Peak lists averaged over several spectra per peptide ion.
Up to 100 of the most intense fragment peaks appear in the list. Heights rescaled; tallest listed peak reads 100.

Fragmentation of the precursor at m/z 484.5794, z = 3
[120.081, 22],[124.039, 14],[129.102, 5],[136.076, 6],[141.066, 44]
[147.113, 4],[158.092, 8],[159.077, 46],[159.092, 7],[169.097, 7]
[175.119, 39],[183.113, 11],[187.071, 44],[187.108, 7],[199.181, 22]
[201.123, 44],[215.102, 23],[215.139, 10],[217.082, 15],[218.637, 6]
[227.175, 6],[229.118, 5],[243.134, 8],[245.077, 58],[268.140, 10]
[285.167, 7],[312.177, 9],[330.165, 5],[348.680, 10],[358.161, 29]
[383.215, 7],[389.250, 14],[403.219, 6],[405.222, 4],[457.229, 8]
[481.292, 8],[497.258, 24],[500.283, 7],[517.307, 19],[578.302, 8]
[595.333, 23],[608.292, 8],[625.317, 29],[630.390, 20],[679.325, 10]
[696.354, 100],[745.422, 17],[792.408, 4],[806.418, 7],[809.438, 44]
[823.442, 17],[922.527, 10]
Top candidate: GEVDELIAQNAHR, probability 99%
Modified residues: none
Elemental formula: C60H98N20O22
Bond coverage: 9 of 12
What each peak is: 175.12 y1; 312.18 y2; 383.22 y3; 497.26 y4; 625.32 y5; 696.35 y6; 348.68 y6(2+); 809.44 y7; 405.22 y7(2+); 922.53 y8; 187.07 b2; 158.09 y1-NH3; 608.29 y5-NH3; 679.33 y6-NH3; 792.41 y7-NH3; 159.08 a2; 187.11 int VD-CO; 199.18 int LI-CO; 201.12 int EV-CO; 215.10 int VD; 215.14 int EL-CO; 217.08 int DE-CO; 227.18 int LI; 229.12 int EV; 243.13 int EL; 245.08 int DE; 358.16 int DEL; 457.23 int VDEL

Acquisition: The sample originates from Escherichia coli. Fragmentation method: HCD.